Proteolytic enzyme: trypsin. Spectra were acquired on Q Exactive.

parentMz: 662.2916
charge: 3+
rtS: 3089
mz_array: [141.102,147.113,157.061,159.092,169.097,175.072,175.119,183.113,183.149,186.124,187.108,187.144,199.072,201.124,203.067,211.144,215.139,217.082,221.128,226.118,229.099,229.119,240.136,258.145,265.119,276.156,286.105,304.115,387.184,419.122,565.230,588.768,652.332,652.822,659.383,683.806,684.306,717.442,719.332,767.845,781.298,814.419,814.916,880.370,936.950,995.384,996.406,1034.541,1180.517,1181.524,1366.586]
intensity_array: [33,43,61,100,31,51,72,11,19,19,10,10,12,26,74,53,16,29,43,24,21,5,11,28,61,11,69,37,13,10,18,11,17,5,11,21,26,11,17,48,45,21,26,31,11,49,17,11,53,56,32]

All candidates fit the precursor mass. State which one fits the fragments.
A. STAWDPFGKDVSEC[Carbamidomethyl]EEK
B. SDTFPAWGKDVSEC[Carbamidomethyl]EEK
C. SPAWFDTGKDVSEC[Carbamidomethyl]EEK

B (SDTFPAWGKDVSEC[Carbamidomethyl]EEK). b and y ions with a match: 7 for A, 12 for B and 7 for C.

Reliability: 99%
Peak identities: [(159.092, "immonium W"), (203.067, "b2"), (286.105, "b3-H2O"), (1181.524, "y10 iso1"), (1180.517, "y10"), (175.072, "a2"), (767.845, "y13 2+"), (781.298, "y6"), (147.113, "y1"), (304.115, "b3"), (141.102, "int. PA-CO"), (1366.586, "y11"), (169.097, "int. PA"), (880.370, "y7"), (217.082, "int. DT"), (258.145, "y2-H2O"), (684.306, "y11 2+ iso1"), (683.806, "y11 2+"), (186.124, "int. GK"), (565.230, "y4"), (719.332, "y12 2+"), (387.184, "y3-H2O"), (199.072, "int. DT-H2O"), (276.156, "y2"), (187.108, "int. VS"), (419.122, "int. EC[Carbamidomethyl]E")]